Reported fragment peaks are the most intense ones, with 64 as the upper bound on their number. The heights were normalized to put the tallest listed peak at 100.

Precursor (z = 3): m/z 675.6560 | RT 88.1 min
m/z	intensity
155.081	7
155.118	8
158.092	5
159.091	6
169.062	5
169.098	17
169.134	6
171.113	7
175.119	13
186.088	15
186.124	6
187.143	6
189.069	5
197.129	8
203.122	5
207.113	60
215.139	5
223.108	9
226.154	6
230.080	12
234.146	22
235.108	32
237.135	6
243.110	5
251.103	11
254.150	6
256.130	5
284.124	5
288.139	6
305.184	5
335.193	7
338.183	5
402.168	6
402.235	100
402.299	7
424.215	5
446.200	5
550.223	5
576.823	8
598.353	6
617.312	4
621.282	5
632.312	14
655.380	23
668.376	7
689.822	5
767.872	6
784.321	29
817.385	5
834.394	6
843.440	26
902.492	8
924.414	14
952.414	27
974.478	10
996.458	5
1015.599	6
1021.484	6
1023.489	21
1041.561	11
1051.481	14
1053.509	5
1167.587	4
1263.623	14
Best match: AYANAGVDPAVMGMGPVPASK and a sodium ion in place of a proton (+21.982 Da), position not fixed by the fragments - 0.90
Protein: Acetyl-CoA acetyltransferase (Acetoacetyl-CoA thiolase) (phaA, Q1LNN6)
Location: 278-298
Protein's organism: Cupriavidus metallidurans
Precursor neutral mass: 2023.946 Da
Fragment annotation:
155.081,internal GP
158.092,internal AN-CO
169.098,internal PA
169.134,internal PV-CO
171.113,internal AV
186.088,internal AN
189.069,internal MG
197.129,internal PV
207.113,a2
234.146,y2
235.108,b2
243.110,internal NAG
254.150,internal GPV
256.130,internal PAS
288.139,internal VMG
305.184,y3
402.235,y4
598.353,y6
655.380,y7
689.822,y14^2
767.872,y16^2
784.321,b8
843.440,y9
924.414,a10
952.414,b10
974.478,y10
1023.489,a11
1051.481,b11

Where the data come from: The specimen is from Cupriavidus metallidurans CH34. Sample conditions: medium: Tris-buffered mineral salt medium with sodium gluconate. For digestion, trypsin was used. Recorded with HCD fragmentation (instrument: Orbitrap Exploris 480).